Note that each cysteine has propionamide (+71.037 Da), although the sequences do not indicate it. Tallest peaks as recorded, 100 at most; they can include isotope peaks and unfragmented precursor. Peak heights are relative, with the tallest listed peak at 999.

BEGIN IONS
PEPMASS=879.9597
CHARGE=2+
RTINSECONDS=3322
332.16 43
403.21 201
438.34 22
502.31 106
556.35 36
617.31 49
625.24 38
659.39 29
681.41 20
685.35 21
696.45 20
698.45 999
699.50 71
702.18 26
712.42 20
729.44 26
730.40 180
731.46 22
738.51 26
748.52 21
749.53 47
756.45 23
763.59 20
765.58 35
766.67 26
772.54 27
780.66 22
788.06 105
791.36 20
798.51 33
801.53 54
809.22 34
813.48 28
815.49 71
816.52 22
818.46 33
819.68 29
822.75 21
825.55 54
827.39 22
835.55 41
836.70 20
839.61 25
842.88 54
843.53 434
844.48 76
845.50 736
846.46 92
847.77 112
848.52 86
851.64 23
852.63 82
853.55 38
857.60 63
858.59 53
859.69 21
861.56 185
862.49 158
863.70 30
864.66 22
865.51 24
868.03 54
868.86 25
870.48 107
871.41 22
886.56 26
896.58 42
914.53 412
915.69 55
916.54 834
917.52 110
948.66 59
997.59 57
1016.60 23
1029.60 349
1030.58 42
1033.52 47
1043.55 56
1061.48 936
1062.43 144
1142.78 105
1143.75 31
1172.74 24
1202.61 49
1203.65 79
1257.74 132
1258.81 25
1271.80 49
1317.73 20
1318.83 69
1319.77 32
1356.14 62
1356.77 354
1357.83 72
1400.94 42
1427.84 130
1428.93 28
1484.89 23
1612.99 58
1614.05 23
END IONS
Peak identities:
- y3, 332.16
- y4, 403.21
- y5, 502.31
- b5, 617.31
- y7-NH3, 681.41
- y7, 698.45
- y7 M+1, 699.50
- b6-H2O, 712.42
- b6, 730.40
- b6 M+1, 731.46
- y14²⁺, 788.06
- a7, 815.49
- b7-H2O, 825.55
- b7, 843.53
- y8, 845.50
- y8 M+1, 846.46
- a8, 886.56
- b8-H2O, 896.58
- b8, 914.53
- b8 M+1, 915.69
- y9, 916.54
- y9 M+1, 917.52
- y10, 1029.60
- y10 M+1, 1030.58
- a9, 1033.52
- b9-H2O, 1043.55
- b9, 1061.48
- b9 M+1, 1062.43
- y11, 1142.78
- y11 M+1, 1143.75
- b11, 1257.74
- b11 M+1, 1258.81
- y12, 1271.80
- b12, 1356.77
- b12 M+1, 1357.83
- b13, 1427.84
- b13 M+1, 1428.93
- b14, 1484.89
- b15, 1612.99
- b15 M+1, 1614.05
Best match: ALCEELLAM(+15.99)PVVAGQK
Match probability: 99%
PTMs: oxidation on M9 | Theoretical neutral mass: 1757.9056 Da | Precursor error: -0.4 ppm | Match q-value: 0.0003 | Protein: Proline--tRNA ligase 2 (proS2, Q18CD7) | Protein positions: 189-204 | Organism: Clostridioides difficile | Precursor neutral mass: 1757.905 Da | Order not shown by the fragments: A1-L2, C3-E4, P10-V11

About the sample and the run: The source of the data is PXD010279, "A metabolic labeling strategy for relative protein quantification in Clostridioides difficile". This one is from Clostridioides difficile 630. The study establishes 15N metabolic labeling for relative protein quantification in Clostridioides difficile 630Δerm. Cytosolic proteomes of cells grown in complex medium (BHI) and two minimal media (CDMM, CDCM), harvested in late exponential and early stationary phase in biological triplicates, were spiked with a 15N-labelled heavy standard and compared with label-free quantification (NSAF, LFQ). The sample: strain: 630Δerm; material: cells; extract: cytosolic protein fraction; medium: brain heart infusion (BHI) complex medium; time: late exponential phase; internal standard: 15N-labelled cells grown on 15N-CDCM. Cleavage enzyme: trypsin. Instrument used: LTQ Orbitrap Velos. Fragmentation used: CID. Fragment tolerance: 0.5 m/z.